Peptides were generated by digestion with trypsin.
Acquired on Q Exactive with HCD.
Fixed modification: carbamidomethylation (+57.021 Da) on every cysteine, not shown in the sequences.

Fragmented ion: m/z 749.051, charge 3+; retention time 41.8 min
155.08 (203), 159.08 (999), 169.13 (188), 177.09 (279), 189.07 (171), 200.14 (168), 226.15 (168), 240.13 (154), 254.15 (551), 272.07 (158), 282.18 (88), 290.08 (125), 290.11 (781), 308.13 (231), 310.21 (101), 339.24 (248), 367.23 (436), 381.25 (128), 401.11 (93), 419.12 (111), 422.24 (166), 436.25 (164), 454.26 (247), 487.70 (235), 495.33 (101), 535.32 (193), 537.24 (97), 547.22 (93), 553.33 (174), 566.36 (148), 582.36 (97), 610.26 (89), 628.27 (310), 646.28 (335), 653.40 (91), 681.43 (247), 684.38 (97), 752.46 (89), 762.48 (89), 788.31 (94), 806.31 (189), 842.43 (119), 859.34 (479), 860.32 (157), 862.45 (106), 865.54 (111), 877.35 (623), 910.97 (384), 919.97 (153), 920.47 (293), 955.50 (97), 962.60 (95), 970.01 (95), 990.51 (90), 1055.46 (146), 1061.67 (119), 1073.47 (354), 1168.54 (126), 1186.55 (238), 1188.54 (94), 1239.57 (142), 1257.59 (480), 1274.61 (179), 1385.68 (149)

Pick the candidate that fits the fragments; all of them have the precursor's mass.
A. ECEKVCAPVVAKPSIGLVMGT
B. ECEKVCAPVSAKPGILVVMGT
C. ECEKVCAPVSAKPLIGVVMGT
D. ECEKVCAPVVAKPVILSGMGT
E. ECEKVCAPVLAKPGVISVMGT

Which one? E, ECEKVCAPVLAKPGVISVMGT.

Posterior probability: 0.99
What each peak is: [(159.08, "y2-H2O"), (290.11, "y3-H2O"), (877.35, "b7"), (254.15, "int. PGV"), (1257.59, "b11"), (859.34, "b7-H2O"), (367.23, "int. PGVI"), (910.97, "b17-H2O²⁺"), (1073.47, "b9"), (646.28, "b5"), (628.27, "b5-H2O"), (920.47, "b17²⁺ M+1"), (177.09, "y2"), (454.26, "int. PGVIS"), (1186.55, "b10"), (487.70, "b8²⁺"), (308.13, "y3"), (155.08, "int. PG"), (806.31, "b6"), (553.33, "int. PGVISV"), (189.07, "int. MG"), (200.14, "int. AK"), (226.15, "int. KP"), (272.07, "b2-H2O"), (860.32, "b7-NH3"), (919.97, "b17²⁺"), (1385.68, "b12"), (1055.46, "b9-H2O"), (1239.57, "b11-H2O"), (381.25, "int. APVL"), (1168.54, "b10-H2O"), (290.08, "b2"), (842.43, "y9-H2O"), (419.12, "b3"), (310.21, "int. PVL"), (537.24, "b9²⁺"), (401.11, "b3-H2O"), (547.22, "b4")]